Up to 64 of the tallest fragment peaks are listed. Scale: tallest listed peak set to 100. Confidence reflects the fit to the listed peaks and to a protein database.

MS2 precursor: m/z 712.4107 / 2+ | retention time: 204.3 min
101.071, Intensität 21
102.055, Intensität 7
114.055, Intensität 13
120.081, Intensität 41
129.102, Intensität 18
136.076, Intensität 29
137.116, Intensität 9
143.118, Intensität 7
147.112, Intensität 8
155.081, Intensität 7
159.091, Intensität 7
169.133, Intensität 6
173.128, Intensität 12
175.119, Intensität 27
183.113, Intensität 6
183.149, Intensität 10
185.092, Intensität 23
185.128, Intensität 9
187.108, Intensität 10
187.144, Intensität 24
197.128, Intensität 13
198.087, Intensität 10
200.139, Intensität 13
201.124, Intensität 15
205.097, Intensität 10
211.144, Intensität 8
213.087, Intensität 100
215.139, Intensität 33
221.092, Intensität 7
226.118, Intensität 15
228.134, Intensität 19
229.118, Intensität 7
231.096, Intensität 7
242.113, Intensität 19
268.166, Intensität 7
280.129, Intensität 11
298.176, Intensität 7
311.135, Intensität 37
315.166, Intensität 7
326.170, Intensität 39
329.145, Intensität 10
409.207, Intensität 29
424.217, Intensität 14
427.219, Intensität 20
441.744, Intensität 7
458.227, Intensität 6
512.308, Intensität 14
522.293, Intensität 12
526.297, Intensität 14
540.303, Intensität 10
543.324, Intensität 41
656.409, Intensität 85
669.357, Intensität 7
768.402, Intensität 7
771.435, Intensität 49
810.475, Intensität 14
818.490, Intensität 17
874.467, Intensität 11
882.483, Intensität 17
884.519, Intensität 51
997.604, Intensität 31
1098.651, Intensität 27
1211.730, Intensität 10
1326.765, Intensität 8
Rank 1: PDLTLIDLPGITR
Probability correct: 70%
Could also be: PDLTIIDLPGITR 30%
I/L variants: identical fragment masses.
Precursor neutral mass: 1422.807 Da
Ions assigned for the first candidate:
175.119	y(1)
543.324	y(5)
656.409	y(6)
771.435	y(7)
884.519	y(8)
997.604	y(9)
1098.651	y(10)
1211.730	y(11)
1326.765	y(12)
213.087	b(2)
326.170	b(3)
427.219	b(4)
540.303	b(5)
526.297	y(5)-NH3
409.207	b(4)-H2O
522.293	b(5)-H2O
185.092	a(2)
298.176	a(3)
512.308	a(5)
155.081	int PG
183.149	int LP-CO
187.144	int LT-CO
197.128	int LT-H2O
201.124	int DL-CO
211.144	int LP
215.139	int LT
229.118	int DL
268.166	int LPG

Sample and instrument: The specimen is from Homo sapiens. Sample details: material: breast tumour tissue (FFPE) spiked with super-SILAC mix. For these spectra the fragmentation method was HCD.